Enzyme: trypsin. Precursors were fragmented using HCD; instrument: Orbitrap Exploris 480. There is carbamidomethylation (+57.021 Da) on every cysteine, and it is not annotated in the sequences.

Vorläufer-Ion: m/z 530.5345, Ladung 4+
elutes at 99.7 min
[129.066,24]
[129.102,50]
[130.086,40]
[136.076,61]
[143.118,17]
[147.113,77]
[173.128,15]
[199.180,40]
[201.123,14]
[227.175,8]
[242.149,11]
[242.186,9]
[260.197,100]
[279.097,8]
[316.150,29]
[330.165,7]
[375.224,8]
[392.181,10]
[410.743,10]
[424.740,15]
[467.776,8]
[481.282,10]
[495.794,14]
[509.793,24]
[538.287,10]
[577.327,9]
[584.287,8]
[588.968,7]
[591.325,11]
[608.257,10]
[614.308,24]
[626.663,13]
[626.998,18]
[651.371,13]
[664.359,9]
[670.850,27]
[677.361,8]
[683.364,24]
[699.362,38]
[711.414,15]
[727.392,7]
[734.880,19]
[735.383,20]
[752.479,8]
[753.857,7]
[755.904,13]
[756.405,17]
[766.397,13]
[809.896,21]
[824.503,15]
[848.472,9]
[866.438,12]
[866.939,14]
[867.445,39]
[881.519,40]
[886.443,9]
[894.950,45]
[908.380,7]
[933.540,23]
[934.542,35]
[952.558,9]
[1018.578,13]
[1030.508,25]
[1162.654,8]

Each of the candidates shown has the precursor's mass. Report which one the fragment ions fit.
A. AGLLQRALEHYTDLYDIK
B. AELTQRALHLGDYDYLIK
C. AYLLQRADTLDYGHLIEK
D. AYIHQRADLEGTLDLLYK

The answer is A. The b and y ions that match come to 18 for A, 5 for B, 3 for C and 5 for D.

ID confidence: confident
Fragment annotation: 147.11 (y1+) | 260.20 (y2+) | 375.22 (y3+) | 538.29 (y4+) | 651.37 (y5+) | 766.40 (y6+) | 867.45 (y7+) | 1030.51 (y8+) | 584.29 (y9++) | 588.97 (y14+++) | 626.66 (y15+++) | 664.36 (y16+++) | 683.36 (y17+++) | 129.07 (b2+) | 242.15 (b3+) | 952.56 (b9+) | 677.36 (b12++) | 734.88 (b13++) | 129.10 (y1-H2O+) | 130.09 (y1-NH3+) | 242.19 (y2-H2O+) | 934.54 (b9-H2O+) | 467.78 (b9-H2O++) | 199.18 (internal LL-CO) | 227.18 (internal LL) | 279.10 (internal YD) | 330.17 (internal TDL) | 392.18 (internal DLY) | 136.08 (immonium Y) | 627.00 (y15+++ isotope) | 735.38 (b13++ isotope)